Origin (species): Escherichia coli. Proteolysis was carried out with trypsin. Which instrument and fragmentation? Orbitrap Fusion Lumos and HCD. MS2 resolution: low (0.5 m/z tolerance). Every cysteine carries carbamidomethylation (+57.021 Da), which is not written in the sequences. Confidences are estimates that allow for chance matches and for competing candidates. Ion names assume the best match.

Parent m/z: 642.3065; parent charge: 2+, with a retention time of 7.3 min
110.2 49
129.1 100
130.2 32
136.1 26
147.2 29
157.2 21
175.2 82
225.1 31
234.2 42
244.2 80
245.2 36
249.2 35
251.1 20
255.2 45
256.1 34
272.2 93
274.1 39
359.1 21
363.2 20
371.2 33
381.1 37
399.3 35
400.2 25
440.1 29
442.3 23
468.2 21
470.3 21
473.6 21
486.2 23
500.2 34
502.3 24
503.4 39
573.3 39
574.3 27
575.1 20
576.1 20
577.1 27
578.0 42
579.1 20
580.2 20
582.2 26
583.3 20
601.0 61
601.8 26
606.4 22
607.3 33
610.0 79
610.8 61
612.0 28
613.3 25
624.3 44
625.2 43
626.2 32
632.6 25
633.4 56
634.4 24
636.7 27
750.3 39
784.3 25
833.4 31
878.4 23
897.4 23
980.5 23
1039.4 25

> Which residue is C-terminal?
K, that is, lysine.

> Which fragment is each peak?
147.2 is y1 +K | 234.2 is y2 +S | 371.2 is y3 +H | 500.2 is y4 +E | 613.3 is y5 +L | 750.3 is y6 +H | 897.4 is y7 +M[+15.9949] | 274.1 is b3 +ASD | 784.3 is b7 | 129.1 is y1-H2O | 359.1 is a4 | 633.4 is p-H2O 2+ | 110.2 is imm(H)

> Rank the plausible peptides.
ASDLM[+15.9949]HLEHSK
Confidence: firm

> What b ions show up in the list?
b3 and b7.